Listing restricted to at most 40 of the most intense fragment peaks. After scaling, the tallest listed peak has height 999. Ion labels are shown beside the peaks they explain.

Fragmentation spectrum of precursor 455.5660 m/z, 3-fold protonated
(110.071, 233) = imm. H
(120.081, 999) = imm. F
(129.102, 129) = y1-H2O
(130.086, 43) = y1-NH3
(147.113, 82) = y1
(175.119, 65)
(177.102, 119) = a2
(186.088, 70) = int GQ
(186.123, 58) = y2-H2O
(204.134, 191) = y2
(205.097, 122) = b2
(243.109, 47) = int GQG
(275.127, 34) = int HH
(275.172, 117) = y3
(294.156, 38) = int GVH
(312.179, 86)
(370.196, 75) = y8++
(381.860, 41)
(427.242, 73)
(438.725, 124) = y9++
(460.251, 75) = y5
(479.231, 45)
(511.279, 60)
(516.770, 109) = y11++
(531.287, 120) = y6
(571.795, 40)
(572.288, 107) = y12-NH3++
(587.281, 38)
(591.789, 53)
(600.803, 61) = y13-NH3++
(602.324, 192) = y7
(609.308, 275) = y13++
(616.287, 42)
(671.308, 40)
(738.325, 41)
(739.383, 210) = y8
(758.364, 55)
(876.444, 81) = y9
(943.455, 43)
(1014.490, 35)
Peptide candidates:
* FGQGVHHAAGQAGK - near certain
PTMs: none; Calculated mass: 1363.6745 Da; Precursor error: +1.2 ppm; Share of listed intensity explained: 83%; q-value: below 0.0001; From protein: Suprabasin (SBSN, A6QQF6); Taxon: Bos taurus; Precursor neutral mass: 1363.676 Da

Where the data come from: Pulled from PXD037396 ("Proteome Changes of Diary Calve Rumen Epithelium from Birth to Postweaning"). In terms of species, the sample is from Bos taurus. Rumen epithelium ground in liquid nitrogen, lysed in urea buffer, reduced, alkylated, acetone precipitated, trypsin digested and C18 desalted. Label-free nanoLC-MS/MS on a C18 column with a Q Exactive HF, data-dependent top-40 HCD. Sample details: strain: Holstein; material: rumen epithelium. Digestion enzyme: trypsin. Spectra were recorded on Q Exactive HF using HCD fragmentation.